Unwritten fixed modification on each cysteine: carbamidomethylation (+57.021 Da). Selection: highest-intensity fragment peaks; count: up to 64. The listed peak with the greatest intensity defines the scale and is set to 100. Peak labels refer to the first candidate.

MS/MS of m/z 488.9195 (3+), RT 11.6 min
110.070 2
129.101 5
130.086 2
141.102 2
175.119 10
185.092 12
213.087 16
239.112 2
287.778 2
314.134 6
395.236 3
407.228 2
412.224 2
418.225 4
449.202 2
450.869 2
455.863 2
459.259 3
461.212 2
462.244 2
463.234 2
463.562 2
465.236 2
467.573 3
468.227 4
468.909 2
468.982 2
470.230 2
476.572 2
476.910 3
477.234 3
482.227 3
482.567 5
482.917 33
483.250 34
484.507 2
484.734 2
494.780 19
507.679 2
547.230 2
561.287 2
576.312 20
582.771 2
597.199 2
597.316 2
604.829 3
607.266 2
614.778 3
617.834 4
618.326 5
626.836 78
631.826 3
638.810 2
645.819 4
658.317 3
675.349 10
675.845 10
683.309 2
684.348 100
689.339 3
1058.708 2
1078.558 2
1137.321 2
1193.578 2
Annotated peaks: 175.119 y1 | 395.236 y6++ | 459.259 y7++ | 494.780 y8++ | 576.312 y9++ | 626.836 y10++ | 418.225 y10+++ | 684.348 y11++ | 213.087 b2 | 314.134 b3 | 645.819 b11++ | 617.834 y10-H2O++ | 618.326 y10-NH3++ | 675.349 y11-H2O++ | 185.092 a2 | 482.917 parent-H2O+++ | 110.070 H immonium | 483.250 parent-H2O+++ isotope | 675.845 y11-H2O++ isotope
Hits:
  PDTYAQHRALHR [firm]
Molecular formula: C63H97N23O18
Calculated mass: 1463.7382 Da
Precursor mass error: -1.0 ppm
Precursor neutral mass: 1463.737 Da
Order not fixed by the main ion series: H7-H11

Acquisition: Precursor fragmentation: HCD. No biological sample was used; the peptides were synthesised.